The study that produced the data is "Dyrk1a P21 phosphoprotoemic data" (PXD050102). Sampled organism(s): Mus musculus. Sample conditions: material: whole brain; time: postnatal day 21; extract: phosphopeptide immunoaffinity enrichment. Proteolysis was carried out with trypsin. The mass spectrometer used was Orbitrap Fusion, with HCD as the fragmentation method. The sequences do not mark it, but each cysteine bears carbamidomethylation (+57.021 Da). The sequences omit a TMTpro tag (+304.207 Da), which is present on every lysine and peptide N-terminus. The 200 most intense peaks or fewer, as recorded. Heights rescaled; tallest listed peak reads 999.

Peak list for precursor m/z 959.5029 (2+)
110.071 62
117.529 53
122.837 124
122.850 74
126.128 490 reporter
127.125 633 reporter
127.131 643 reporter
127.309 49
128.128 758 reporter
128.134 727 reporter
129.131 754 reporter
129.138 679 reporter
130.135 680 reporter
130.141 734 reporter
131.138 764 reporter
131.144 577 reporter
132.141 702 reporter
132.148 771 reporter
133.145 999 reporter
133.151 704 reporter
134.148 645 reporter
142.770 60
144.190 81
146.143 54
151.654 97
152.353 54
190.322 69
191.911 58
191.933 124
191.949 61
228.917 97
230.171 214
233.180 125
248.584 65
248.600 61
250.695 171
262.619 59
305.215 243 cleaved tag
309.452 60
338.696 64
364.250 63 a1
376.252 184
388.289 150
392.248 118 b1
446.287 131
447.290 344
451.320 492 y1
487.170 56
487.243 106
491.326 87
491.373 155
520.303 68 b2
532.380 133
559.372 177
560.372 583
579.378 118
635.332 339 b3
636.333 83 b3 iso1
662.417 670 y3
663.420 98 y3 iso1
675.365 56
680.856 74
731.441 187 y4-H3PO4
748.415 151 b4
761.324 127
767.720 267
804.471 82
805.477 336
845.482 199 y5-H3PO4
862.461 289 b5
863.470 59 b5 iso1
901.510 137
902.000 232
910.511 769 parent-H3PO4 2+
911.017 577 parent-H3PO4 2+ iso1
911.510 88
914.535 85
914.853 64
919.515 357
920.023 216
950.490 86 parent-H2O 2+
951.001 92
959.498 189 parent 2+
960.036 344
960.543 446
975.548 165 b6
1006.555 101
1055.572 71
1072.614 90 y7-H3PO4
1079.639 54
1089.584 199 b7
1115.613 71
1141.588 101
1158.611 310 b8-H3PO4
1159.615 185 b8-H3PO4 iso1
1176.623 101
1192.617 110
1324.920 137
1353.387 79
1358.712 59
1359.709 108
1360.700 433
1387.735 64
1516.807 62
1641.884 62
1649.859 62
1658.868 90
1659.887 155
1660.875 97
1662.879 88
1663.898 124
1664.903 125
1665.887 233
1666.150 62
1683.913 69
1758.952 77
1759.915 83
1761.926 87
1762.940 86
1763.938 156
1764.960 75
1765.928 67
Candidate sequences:
#1 SQDINLNS(+79.97)PNK (99%)
Modified residues: phosphorylation on S8
Monoisotopic mass: 1916.9854 Da
Precursor mass error: +3.0 ppm
Intensity explained: 62%
Bond coverage: 9 of 10
Protein match: Tumor protein D54 (Tpd52l2, Q9CYZ2)
Position in protein: 5-15
Species: Mus musculus